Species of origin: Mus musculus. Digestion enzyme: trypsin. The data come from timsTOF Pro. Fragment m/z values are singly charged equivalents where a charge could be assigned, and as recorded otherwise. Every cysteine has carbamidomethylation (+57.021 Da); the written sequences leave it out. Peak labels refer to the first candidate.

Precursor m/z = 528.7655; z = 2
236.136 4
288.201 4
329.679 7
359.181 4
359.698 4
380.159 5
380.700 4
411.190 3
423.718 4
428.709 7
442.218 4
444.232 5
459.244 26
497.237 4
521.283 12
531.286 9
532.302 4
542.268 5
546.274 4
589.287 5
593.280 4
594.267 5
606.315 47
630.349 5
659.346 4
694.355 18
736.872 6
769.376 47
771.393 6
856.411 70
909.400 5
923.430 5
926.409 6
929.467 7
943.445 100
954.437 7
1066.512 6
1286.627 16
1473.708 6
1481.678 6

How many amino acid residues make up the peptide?
Peptide length = 8 residues.

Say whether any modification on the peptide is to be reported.
No modifications to list.

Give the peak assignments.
{"y3+": 459.24, "y4+": 606.32, "y5+": 769.38, "y6+": 856.41, "y6++": 428.71, "y7+": 943.45, "y3-NH3+": 442.22, "y4-NH3+": 589.29, "y7-NH3+": 926.41}

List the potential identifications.
LSSYFHFR (confidence 0.99)

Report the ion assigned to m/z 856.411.
The ion y6+ gives the peak at m/z 856.411; it corresponds to the last 6 residues (SYFHFR), charge 1+.

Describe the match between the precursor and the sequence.
m/z (calc) = 528.7667; error = -2.3 ppm.

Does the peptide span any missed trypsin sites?
None were missed.